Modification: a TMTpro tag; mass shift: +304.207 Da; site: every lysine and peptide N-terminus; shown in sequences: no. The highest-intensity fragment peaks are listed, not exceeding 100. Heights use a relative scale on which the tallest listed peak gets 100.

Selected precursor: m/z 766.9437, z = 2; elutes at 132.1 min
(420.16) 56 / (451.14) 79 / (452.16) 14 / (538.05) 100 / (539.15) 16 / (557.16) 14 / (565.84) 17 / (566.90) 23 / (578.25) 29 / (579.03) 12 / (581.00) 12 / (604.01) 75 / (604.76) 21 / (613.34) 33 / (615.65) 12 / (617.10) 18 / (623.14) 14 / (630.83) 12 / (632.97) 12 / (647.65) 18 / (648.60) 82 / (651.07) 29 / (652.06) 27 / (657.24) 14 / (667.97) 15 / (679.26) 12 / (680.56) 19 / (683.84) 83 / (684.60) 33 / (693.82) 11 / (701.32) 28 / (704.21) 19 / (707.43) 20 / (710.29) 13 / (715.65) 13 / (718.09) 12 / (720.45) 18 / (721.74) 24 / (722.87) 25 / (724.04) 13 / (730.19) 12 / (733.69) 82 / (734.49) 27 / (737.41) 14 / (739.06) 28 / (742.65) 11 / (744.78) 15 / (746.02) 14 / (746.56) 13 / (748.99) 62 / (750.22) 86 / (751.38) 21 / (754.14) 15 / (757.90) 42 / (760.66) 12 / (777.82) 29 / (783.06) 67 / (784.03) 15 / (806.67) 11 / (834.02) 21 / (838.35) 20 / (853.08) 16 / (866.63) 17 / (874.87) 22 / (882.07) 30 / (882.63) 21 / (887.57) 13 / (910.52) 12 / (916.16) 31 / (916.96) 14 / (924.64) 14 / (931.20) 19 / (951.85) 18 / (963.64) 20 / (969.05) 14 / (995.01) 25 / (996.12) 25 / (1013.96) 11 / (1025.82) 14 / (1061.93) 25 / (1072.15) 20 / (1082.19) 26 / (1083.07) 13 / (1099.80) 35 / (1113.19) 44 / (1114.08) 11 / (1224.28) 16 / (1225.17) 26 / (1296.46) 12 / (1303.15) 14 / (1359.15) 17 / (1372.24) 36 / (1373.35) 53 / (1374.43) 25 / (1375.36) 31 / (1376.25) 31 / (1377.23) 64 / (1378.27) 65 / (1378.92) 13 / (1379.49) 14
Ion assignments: 538.05 -> y_2, 750.22 -> y_4, 451.14 -> y_1, 783.06 -> b_4, 420.16 -> b_1, 1113.19 -> y_7, 757.90 -> parent-H2O++, 882.07 -> b_5, 651.07 -> y_3, 1082.19 -> b_7, 566.90 -> b_2, 751.38 -> y_4 isotope, 667.97 -> b_3, 784.03 -> b_4 isotope, 452.16 -> y_1 isotope, 1083.07 -> b_7 isotope, 1114.08 -> y_7 isotope
Sequence: DFTDVLSK (fairly confident, 95%)
Elemental formula: C57[13C]14H115N11[15N]4O21
Theoretical neutral mass: 1531.8743 Da
Intensity explained: 25%
Residues the ladder does not order: none

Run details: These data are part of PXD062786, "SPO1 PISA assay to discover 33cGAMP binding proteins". Sample organism: Bacillus phage SPO1. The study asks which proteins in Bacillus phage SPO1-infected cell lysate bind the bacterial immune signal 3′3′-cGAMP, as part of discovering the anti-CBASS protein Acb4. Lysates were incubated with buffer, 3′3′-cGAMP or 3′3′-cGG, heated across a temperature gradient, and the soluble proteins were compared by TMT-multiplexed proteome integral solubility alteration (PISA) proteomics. Infected lysate plus ligand (200 µM) heated 48–58 °C; soluble fraction reduced, alkylated, precipitated, trypsin/LysC digested, TMTpro 16-plex labelled, pooled, high-pH fractionated (6); Orbitrap Eclipse with FAIMS, 180-min nanoLC, SPS-MS3 quantification. Digestion enzyme: trypsin. Precursors were fragmented using CID; instrument: Orbitrap Eclipse. Low-resolution MS/MS; allow 0.5 m/z on fragment masses.